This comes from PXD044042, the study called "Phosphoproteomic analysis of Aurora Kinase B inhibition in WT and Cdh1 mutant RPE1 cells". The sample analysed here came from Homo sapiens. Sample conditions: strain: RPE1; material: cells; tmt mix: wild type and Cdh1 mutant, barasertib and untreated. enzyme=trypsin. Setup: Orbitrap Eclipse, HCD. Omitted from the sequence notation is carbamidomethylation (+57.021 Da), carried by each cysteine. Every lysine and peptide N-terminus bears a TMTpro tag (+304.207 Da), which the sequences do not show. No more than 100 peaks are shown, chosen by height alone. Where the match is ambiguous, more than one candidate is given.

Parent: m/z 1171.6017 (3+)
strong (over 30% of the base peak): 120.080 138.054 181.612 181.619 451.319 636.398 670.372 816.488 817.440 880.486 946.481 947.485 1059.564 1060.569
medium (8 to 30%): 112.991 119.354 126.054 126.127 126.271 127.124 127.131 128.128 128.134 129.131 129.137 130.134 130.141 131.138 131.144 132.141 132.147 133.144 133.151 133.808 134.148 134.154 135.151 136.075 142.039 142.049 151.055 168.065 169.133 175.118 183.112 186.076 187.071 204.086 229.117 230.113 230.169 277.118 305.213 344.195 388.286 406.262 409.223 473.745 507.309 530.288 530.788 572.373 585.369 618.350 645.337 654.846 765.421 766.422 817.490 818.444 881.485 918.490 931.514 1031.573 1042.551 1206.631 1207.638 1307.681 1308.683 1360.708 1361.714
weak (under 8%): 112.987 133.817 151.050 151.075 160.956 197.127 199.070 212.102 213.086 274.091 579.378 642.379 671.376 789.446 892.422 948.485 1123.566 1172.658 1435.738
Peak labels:
y1	451.319
y2	579.378
y3	636.398
y5	880.486
y7	1123.566
y24(3+)	948.485
b1	406.262
b2	507.309
b3	670.372
b4	817.440
b5	946.481
b6	1059.564
b7	1206.631
b8	1307.681
b10	1435.738
y4-18	765.421
y5-64	816.488
y6-64	931.514
y8-64	1172.658
b9-18	1360.708
a3	642.379
a4	789.446
a5	918.490
a6	1031.573
internal TAG-18	212.102
internal TAG	230.113
F immonium	120.080
Y immonium	136.075
whole tag	305.213
tag reporter	126.127
tag reporter	127.124
tag reporter	127.131
tag reporter	128.128
tag reporter	128.134
tag reporter	129.131
tag reporter	129.137
tag reporter	130.134
tag reporter	130.141
tag reporter	131.138
tag reporter	131.144
tag reporter	132.141
tag reporter	132.147
tag reporter	133.144
tag reporter	133.151
tag reporter	134.148
tag reporter	134.154
tag reporter	135.151
b3 M+1	671.376
y4-18 M+1	766.422
y5-64 M+1	817.490
b4 M+1	818.444
y5 M+1	881.485
b5 M+1	947.485
b6 M+1	1060.569
b7 M+1	1207.638
b8 M+1	1308.683
b9-18 M+1	1361.714
Top candidate: TTYFEIFTAGAGTGEVEVVIQDPM(+15.99)GQK (probable, 90%)
Mods: oxidation on M24
Mass error: -5.9 ppm
Intensity explained: 67%
From protein: Filamin-A (FLNA, P21333)
Position in protein: 401-427
Order not fixed by the main ion series: A9-G10, A11-I20, Q21-D22, P23-M24